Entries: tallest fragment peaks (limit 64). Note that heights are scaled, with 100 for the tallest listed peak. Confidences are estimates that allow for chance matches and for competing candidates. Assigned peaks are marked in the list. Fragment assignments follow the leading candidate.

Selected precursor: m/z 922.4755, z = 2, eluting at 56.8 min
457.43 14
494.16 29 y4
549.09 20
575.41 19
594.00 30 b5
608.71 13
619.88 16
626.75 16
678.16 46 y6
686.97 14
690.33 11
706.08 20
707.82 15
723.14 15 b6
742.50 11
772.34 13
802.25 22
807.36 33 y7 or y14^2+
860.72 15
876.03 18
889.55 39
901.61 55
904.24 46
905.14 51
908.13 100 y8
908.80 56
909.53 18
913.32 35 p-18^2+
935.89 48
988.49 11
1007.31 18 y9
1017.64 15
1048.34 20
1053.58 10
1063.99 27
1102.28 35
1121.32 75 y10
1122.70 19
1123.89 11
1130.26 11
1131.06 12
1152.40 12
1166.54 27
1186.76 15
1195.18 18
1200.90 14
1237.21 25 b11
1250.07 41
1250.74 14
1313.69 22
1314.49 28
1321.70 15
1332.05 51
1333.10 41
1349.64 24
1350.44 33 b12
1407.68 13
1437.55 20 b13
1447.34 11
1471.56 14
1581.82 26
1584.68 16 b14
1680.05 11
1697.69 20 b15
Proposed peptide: TESYLENVTEALSFLK
How sure: 99%
Calculated monoisotopic mass: 1842.9251 Da
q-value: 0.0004
From protein: V/A-type H+-transporting ATPase subunit I (C8U37_101249, A0A2T5IRF8)
Precursor neutral mass: 1842.936 Da
Residues the ladder does not order: T1-L5, T9-E10

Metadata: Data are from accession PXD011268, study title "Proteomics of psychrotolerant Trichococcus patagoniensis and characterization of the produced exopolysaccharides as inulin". Organism(s): Trichococcus patagoniensis. Sample conditions: strain: DSM 18806T; material: cells; treatment: growth at 0 °C; extract: French press lysate, in-gel tryptic digest; fraction: gel slice b. Protein digestion was performed with trypsin. The mass spectrometer used was LTQ Orbitrap, with CID as the fragmentation method. MS2 resolution: low (0.5 m/z tolerance).